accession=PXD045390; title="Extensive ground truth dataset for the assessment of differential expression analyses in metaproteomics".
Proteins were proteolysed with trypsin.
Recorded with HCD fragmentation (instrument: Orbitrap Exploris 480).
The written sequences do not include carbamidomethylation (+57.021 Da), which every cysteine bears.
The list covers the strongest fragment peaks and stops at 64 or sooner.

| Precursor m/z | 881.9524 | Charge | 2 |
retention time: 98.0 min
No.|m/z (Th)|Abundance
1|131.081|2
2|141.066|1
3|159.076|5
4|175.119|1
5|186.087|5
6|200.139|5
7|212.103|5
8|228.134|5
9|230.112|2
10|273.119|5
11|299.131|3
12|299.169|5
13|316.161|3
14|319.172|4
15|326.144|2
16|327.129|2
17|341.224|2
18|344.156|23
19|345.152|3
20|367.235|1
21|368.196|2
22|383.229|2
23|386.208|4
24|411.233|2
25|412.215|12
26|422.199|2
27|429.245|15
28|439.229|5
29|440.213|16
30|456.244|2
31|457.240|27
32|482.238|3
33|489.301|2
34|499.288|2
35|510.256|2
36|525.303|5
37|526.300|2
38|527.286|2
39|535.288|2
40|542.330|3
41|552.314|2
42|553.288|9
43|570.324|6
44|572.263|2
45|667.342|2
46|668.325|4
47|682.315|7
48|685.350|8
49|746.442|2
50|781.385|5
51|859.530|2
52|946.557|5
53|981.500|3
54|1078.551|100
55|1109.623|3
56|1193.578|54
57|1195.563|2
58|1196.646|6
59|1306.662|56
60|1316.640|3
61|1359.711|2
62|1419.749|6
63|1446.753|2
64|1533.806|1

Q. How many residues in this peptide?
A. A total of 17 residues.

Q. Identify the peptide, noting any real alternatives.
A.
#1 ASANILDPVTVEAYGSR (99%)

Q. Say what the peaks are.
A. 175.119 y1 | 319.172 y3 | 482.238 y4 | 682.315 y6 | 781.385 y7 | 981.500 y9 | 1078.551 y10 | 1193.578 y11 | 1306.662 y12 | 1419.749 y13 | 159.076 b2 | 230.112 b3 | 344.156 b4 | 457.240 b5 | 570.324 b6 | 685.350 b7 | 141.066 b2-H2O | 212.103 b3-H2O | 326.144 b4-H2O | 327.129 b4-NH3 | 439.229 b5-H2O | 440.213 b5-NH3 | 552.314 b6-H2O | 667.342 b7-H2O | 668.325 b7-NH3 | 131.081 a2 | 316.161 a4 | 429.245 a5 | 542.330 a6 | 186.087 AN internal | 200.139 NI-CO internal | 228.134 NI internal | 273.119 SAN internal | 299.169 ANI internal | 456.244 NILD internal
Likely co-fragmented peptide: GTGTSYSYSLSGISAALK (2+), giving 489.301 y5 | 746.442 y8 | 946.557 y10 | 1109.623 y11 | 1196.646 y12 | 1359.711 y13 | 1446.753 y14